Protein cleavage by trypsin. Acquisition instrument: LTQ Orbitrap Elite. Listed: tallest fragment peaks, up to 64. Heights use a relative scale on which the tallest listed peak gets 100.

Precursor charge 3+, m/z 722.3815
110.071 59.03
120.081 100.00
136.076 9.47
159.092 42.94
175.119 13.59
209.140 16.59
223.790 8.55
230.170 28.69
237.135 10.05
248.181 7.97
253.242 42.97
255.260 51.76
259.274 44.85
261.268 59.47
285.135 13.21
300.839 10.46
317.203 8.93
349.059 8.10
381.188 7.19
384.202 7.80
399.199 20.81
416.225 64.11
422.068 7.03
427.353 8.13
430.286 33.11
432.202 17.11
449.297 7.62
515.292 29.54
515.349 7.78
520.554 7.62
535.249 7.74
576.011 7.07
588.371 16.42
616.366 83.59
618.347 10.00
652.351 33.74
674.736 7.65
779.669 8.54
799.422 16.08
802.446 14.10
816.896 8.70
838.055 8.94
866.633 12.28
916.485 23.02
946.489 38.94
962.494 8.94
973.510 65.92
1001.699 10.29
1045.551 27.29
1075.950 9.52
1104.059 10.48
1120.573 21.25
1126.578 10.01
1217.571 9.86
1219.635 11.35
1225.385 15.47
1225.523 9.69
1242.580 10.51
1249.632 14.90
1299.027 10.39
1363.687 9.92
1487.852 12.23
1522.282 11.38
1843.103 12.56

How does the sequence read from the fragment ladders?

The precursor ion at m/z 722.3815 carries charge 3+, so its neutral mass is 2164.123 Da.

y series, C-terminal end first, starting from the mass of water plus a proton (19.018):
y1 175.119: +156.101 = R
y ion 416.225: +241.106 = a gap of unknown composition
y ion 515.292: +99.067 = V
y ion 652.351: +137.059 = H
y ion 799.422: +147.071 = F
y ion 946.489: +147.067 = F
y ion 1045.551: +99.062 = V
y ion 1249.632: +204.081 = a mass that would fit F + G
y ion 1363.687: +114.055 = N
From the last y ion up to MH+: 801.44 = a gap of unknown composition

Start at 1.007 (a proton) and follow the b series from the N-terminus:
b1 317.203: +316.196 = S with the terminal +229.16
b2 430.286: +113.083 = L/I
b3 616.366: +186.080 = W
b4 802.446: +186.080 = W
b5 916.485: +114.039 = N
b6 973.510: +57.025 = G
b7 1120.573: +147.063 = F
b8 1219.635: +99.062 = V

Putting the steps together: [TMT6plex]-SLWWNGFVFFHV[gap 241.106]R. This is not a full sequence. L is written for L/I.

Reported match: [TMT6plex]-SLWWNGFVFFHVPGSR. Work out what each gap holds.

241.106 = PGS (calculated 241.106)
Its calculated mass is 2164.121 Da, and the precursor gives 2164.123.

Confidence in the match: 0.99
Labelled peaks:
110.071,Imm-H
120.081,Imm-F
159.092,Imm-W
175.119,y1
209.140,int. HV-CO
230.170,cleaved tag
237.135,int. HV
285.135,int. FH
317.203,b1
384.202,int. FHV
399.199,y4-NH3
416.225,y4
430.286,b2
432.202,int. FFH
515.292,y5
588.371,a3
616.366,b3
652.351,y6
799.422,y7
802.446,b4
916.485,b5
946.489,y8
973.510,b6
1045.551,y9
1120.573,b7
1219.635,b8
1249.632,y11
1363.687,y12